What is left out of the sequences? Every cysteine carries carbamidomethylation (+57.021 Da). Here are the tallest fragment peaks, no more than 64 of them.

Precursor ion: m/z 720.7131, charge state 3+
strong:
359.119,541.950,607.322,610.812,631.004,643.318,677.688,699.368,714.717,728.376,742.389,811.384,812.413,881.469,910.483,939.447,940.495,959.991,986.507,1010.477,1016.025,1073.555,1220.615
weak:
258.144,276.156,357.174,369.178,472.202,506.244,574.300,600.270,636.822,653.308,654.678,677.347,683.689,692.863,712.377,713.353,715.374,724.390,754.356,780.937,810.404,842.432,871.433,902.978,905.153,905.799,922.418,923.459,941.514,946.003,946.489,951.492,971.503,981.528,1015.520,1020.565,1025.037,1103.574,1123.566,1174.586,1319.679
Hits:
  LQDQDIKVPLAQGTFTEEK - near certain
Formula: C95H154N24O33 | Calculated mass: 2159.1110 Da | Explained intensity: 47% | Backbone bonds with an ion: 14 of 18 | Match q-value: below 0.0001 | Precursor neutral mass: 2159.117 Da
Fragment matches: 258.144 is y2-H2O | 276.156 is y2 | 357.174 is b3 | 359.119 is internal-DQD | 369.178 is y6-NH3++ | 472.202 is internal-DQDI | 506.244 is y4 | 600.270 is b5 | 610.812 is y11++ | 653.308 is y5 | 713.353 is b6 | 714.717 is precursor-H2O+++ | 715.374 is y13-H2O++ | 724.390 is y13++ | 754.356 is y6 | 780.937 is y14++ | 811.384 is y7 | 922.418 is y8-NH3 | 939.447 is y8 | 940.495 is b8 | 951.492 is y17-NH3++ | 959.991 is y17++ | 1010.477 is y9 | 1015.520 is y18-NH3++ | 1123.566 is y10 | 1220.615 is y11 | 1319.679 is y12

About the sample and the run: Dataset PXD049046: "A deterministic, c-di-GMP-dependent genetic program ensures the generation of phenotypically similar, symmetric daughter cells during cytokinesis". The biological material was derived from Myxococcus xanthus. Cells with biotin 100 µM and cephalexin 35 µg/ml for 4 h; RIPA lysis, streptavidin bead enrichment, on-bead trypsin digest, C18 desalting; nanoLC C18 40 min gradient, Orbitrap Exploris 480, data-dependent acquisition. Experimental condition: material: cells; treatment: biotin 100 µM and cephalexin 35 µg/ml; time: 4 h; medium: 1% CTT liquid medium; extract: streptavidin enrichment of biotinylated proteins, on-bead tryptic digest. Digest: trypsin. Mass spectrometer Orbitrap Exploris 480, fragmentation HCD.